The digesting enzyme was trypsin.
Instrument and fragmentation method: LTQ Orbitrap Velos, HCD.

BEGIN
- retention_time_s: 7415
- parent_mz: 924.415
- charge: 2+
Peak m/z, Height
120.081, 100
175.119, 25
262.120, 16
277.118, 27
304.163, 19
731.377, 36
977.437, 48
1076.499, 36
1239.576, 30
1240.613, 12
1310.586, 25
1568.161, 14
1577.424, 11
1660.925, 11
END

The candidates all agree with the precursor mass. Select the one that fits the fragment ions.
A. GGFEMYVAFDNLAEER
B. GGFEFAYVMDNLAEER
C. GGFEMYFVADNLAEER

(B)

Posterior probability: 0.99
Annotation:
immonium F	120.08
y1	175.12
b3	262.12
internal FE	277.12
y2	304.16
y6	731.38
y8	977.44
y9	1076.50
y10	1239.58
y11	1310.59